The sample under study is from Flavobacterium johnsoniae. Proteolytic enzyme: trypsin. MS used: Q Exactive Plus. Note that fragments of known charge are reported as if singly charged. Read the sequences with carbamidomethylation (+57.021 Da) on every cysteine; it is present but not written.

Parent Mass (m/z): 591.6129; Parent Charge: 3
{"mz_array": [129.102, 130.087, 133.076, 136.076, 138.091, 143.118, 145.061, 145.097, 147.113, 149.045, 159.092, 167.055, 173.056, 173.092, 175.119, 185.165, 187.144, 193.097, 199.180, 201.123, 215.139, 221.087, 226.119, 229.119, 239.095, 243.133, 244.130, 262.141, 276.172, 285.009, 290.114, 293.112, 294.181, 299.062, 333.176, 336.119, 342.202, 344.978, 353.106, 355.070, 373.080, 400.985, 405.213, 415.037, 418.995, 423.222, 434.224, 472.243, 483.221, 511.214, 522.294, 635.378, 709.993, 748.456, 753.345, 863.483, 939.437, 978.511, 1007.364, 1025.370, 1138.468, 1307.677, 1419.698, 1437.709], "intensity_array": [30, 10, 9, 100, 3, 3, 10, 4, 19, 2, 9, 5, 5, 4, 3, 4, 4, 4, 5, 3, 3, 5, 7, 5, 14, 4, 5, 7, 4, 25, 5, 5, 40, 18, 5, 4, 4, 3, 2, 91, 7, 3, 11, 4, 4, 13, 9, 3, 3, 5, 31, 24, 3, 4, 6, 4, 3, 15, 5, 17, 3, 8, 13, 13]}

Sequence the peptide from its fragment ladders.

The precursor at m/z 591.6129 with charge 3+ has a neutral mass of 1771.817 Da.

y series, reading in from the C-terminus, initial value water plus a proton (19.018):
y1 147.113: +128.095 = K
y2 294.181: +147.068 = F
y3 423.222: +129.041 = E
y4 522.294: +99.072 = V
y5 635.378: +113.084 = L/I
y6 748.456: +113.078 = L/I
y7 863.483: +115.027 = D
y8 978.511: +115.028 = a mass that would fit D
y(n) 1437.709: +459.198 = a gap, not read here
Gap from the last y ion to MH+: 335.12 = a gap, not read here

b ions, from the N-terminus, starting at a proton (1.007):
b2 173.056: +172.049 = possibly D + G (order not shown)
b3 336.119: +163.063 = Y
b(n) 1025.370: +689.251 = a gap, not read here
b(n) 1138.468: +113.098 = L/I

Together the steps give (172.049 Da)Y(459.198 Da)(115.028 Da)DLLVEFK, with each open stretch written as its mass. Mass does not tell L from I, so L stands for either.

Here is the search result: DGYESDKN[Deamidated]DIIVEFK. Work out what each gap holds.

172.049 = DG (calculated 172.048)
459.198 = ESDK (calculated 459.197)
115.028 = N[Deamidated] (calculated 115.027)
Peptide mass: 1771.815 Da (calculated).

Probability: 0.98
Ion assignments: 147.113: y1, 294.181: y2, 423.222: y3, 522.294: y4, 635.378: y5, 748.456: y6, 863.483: y7, 978.511: y8, 1437.709: y12, 173.056: b2, 336.119: b3, 1025.370: b9, 1138.468: b10, 129.102: y1-18, 130.087: y1-17, 276.172: y2-18, 405.213: y3-18, 1419.698: y12-18, 1007.364: b9-18, 145.061: a2, 201.123: int. DI-28, 229.119: int. DI, 244.130: int. DK, 293.112: int. YE, 342.202: int. DII, 472.243: int. KN[Deamidated]DI, 136.076: Y immonium